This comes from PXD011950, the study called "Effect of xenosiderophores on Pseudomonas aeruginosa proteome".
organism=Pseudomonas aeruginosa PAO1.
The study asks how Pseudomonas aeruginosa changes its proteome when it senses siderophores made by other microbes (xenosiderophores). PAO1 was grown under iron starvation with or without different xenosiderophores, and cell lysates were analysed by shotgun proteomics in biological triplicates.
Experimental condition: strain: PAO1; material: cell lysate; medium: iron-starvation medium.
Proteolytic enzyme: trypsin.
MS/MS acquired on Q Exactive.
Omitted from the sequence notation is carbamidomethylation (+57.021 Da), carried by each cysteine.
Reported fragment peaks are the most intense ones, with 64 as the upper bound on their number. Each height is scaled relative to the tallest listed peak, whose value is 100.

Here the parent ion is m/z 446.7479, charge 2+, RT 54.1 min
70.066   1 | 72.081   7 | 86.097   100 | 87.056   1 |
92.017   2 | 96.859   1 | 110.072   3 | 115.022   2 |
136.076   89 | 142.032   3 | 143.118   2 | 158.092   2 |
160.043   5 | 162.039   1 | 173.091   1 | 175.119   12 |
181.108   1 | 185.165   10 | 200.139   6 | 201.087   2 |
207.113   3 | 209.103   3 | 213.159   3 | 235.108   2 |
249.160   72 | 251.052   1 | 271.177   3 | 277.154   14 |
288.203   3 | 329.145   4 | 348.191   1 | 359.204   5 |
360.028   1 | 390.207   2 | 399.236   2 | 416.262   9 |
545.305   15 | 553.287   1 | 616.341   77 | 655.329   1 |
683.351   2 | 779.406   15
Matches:
- LYAEQIR (99%)
Modified residues: none
Chemical formula: C40H65N11O12
Error: -0.2 ppm
Backbone bonds with an ion: 6 of 6
Organism: Pseudomonas aeruginosa
Neutral mass: 891.481 Da
Peaks accounted for:
m/z 86.097: imm L/I
m/z 136.076: imm Y
m/z 158.092: y1-NH3
m/z 173.091: int AE-CO
m/z 175.119: y1
m/z 201.087: int AE
m/z 207.113: int YA-CO
m/z 235.108: int YA
m/z 249.160: a2
m/z 271.177: y2-NH3
m/z 277.154: b2
m/z 288.203: y2
m/z 329.145: int AEQ
m/z 348.191: b3
m/z 390.207: y6^2
m/z 399.236: y3-NH3
m/z 416.262: y3
m/z 545.305: y4
m/z 616.341: y5
m/z 779.406: y6